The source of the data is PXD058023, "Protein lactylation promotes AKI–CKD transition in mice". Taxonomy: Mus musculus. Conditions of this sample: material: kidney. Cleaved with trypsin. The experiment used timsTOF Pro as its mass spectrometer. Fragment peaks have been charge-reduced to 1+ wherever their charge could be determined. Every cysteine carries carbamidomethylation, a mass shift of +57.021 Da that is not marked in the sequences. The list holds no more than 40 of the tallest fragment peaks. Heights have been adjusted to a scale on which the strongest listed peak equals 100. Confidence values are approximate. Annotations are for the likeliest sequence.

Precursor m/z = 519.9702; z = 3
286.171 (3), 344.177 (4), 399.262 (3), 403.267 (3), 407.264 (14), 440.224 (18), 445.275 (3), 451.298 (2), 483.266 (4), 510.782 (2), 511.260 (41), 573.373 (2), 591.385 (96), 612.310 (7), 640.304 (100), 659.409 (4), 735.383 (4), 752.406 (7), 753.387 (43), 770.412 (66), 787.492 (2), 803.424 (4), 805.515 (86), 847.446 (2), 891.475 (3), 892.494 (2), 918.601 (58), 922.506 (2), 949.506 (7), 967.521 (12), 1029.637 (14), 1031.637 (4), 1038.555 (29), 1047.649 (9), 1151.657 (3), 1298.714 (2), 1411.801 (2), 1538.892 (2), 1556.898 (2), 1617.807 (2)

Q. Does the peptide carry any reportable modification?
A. Yes, namely hydroxyisobutyrylation on K8.

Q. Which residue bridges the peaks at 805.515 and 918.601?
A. Observed 113.086, residue mass 113.084, matched to leucine or isoleucine (L/I).

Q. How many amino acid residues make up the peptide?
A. The peptide has 13 residues.

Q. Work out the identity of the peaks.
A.
ion	m/z
y3 +FLK	407.264
y5 +AI	591.385
y6 +K(+86.04)	805.515
y6(2+)	403.267
y7 +L	918.601
y8 +E	1047.649
b4	440.224
b5 +A	511.260
b6 +E	640.304
b7 +L	753.387
b8 +K(+86.04)	967.521
b9 +A	1038.555
b11 +IF	1298.714
b12 +L	1411.801
y8-18	1029.637
b7-18	735.383
b8-18	949.506
b9-18(2+)	510.782
a5	483.266
a6	612.310
LK(+86.04)A internal	399.262

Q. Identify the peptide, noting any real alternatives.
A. RADPAELK(+86.04)AIFLK (confidence 90%)

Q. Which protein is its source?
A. Electrogenic aspartate/glutamate antiporter SLC25A13, mitochondrial (Slc25a13, Q9QXX4), residues 11 to 23.

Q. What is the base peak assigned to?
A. The identity of the m/z 640.304 peak is b6: the first 6 residues (RADPAE), charge 1+.